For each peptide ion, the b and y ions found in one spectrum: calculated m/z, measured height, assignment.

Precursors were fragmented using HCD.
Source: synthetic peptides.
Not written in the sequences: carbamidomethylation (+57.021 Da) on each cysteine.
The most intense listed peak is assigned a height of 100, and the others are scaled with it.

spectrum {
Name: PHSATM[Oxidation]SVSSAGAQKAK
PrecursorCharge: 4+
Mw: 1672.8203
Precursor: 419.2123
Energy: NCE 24
147.113; 4 y1 / 235.119; 7 b2 / 301.685; 6 y6²⁺ / 321.139; 11 b6²⁺ / 322.151; 1 b3 / 337.203; 9 y7²⁺ / 346.245; 1 y3 / 364.655; 9 b7²⁺ / 380.719; 13 y8²⁺ / 393.188; 9 b4
394.205; 12 y12³⁺ / 424.235; 100 y9²⁺ / 427.887; 3 y13³⁺ / 473.769; 11 y10²⁺ / 494.236; 9 b5 / 517.285; 42 y11²⁺ / 545.341; 3 y5 / 590.803; 4 y12²⁺ / 602.362; 15 y6 / 641.271; 6 b6
673.399; 9 y7 / 728.303; 10 b7 / 760.431; 4 y8 / 847.463; 8 y9
}

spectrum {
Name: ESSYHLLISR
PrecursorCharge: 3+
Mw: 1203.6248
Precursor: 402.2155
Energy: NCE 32
175.119; 34 y1 / 188.121; 1 y3²⁺ / 217.082; 2 b2 / 262.151; 58 y2 / 369.735; 78 y6²⁺ / 375.235; 100 y3 / 451.266; 15 y7²⁺ / 488.319; 81 y4 / 494.782; 19 y8²⁺ / 538.298; 9 y9²⁺
601.403; 90 y5 / 604.236; 1 b5 / 738.462; 25 y6 / 901.525; 2 y7
}

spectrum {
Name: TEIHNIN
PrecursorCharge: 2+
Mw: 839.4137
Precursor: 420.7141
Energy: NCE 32
133.061; 100 y1 / 231.098; 43 b2 / 246.145; 5 y2 / 298.145; 16 b5²⁺ / 360.188; 4 y3 / 481.241; 38 b4 / 497.247; 15 y4 / 595.283; 65 b5 / 610.331; 19 y5 / 708.367; 13 b6
739.373; 6 y6
}

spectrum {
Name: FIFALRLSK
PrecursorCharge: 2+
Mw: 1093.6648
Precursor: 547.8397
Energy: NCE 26
147.113; 4 y1 / 234.145; 3 y2 / 261.160; 31 b2 / 347.229; 2 y3 / 408.228; 5 b3 / 417.763; 33 y7²⁺ / 474.305; 10 y8²⁺ / 479.265; 3 b4 / 503.330; 5 y4 / 616.414; 11 y5
687.451; 22 y6 / 748.450; 3 b6 / 834.520; 100 y7 / 861.535; 4 b7 / 947.604; 3 y8 / 948.567; 7 b8
}

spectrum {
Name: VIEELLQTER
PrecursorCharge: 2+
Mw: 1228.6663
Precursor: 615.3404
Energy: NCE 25
175.119; 4 y1 / 213.160; 46 b2 / 304.162; 5 y2 / 342.202; 11 b3 / 380.222; 2 y6²⁺ / 405.209; 18 y3 / 471.245; 17 b4 / 509.264; 7 y8²⁺ / 533.268; 32 y4 / 565.806; 6 y9²⁺
584.329; 13 b5 / 646.352; 42 y5 / 697.413; 5 b6 / 759.436; 23 y6 / 825.472; 2 b7 / 888.479; 30 y7 / 1017.521; 100 y8 / 1130.605; 5 y9
}

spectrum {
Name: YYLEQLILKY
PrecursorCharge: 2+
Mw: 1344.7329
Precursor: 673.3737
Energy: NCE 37
182.081; 9 y1 / 310.176; 100 y2 / 327.134; 96 b2 / 423.260; 31 y3 / 440.218; 15 b3 / 536.344; 12 y4 / 569.261; 6 b4 / 649.428; 7 y5 / 697.319; 5 b5 / 777.487; 6 y6
810.403; 5 b6 / 906.529; 11 y7 / 923.487; 1 b7 / 1019.614; 16 y8 / 1182.677; 3 y9
}

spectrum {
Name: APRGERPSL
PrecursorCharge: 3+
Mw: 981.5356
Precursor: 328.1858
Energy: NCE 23
132.102; 2 y1 / 334.185; 2 b6²⁺ / 407.730; 4 y7²⁺ / 426.228; 13 b8²⁺ / 456.257; 100 y8²⁺ / 658.352; 1 y6
}